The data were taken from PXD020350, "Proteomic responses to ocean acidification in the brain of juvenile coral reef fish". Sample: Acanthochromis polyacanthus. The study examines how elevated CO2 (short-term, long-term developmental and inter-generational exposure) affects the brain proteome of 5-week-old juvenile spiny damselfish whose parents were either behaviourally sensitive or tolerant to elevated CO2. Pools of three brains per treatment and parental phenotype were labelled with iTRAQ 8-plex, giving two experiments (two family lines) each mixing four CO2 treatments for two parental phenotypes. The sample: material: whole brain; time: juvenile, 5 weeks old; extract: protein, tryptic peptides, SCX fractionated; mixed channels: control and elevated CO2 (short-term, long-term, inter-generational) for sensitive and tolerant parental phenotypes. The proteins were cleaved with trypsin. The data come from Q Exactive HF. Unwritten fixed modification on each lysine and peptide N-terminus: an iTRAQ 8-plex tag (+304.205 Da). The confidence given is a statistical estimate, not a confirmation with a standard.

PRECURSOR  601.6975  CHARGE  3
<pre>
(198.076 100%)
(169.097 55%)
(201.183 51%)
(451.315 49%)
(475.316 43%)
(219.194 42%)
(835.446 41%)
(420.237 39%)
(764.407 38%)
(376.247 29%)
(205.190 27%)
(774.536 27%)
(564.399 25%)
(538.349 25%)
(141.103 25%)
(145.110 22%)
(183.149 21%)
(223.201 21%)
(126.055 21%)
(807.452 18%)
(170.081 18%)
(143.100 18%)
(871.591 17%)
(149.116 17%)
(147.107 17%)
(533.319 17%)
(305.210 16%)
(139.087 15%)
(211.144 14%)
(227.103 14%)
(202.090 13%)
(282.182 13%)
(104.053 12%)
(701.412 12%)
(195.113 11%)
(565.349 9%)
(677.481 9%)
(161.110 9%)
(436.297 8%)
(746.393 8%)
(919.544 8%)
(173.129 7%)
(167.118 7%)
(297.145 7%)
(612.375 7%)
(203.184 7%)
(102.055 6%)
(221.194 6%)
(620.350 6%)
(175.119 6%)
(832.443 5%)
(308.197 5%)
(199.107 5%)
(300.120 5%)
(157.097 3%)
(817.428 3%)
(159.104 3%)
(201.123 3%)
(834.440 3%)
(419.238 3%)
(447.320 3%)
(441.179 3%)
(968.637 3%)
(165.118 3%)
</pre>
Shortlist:
* DISSGAPPPIIK: high
Modified residues: only the fixed ones
Matched intensity: 30%
Backbone bonds with an ion: 10 of 11
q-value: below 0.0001
Protein: Microtubule-associated protein 1Aa (A0A3Q1ES06)
Protein positions: 528-539
Fragment assignments:
- 305.210: whole tag
- 308.197: PPI internal
- 420.237: b1
- 436.297: y5^2+
- 451.315: y1
- 533.319: b2
- 564.399: y2
- 620.350: b3
- 677.481: y3
- 746.393: b5-H2O
- 764.407: b5
- 774.536: y4
- 807.452: a6
- 817.428: b6-H2O
- 835.446: b6
- 871.591: y5
- 968.637: y6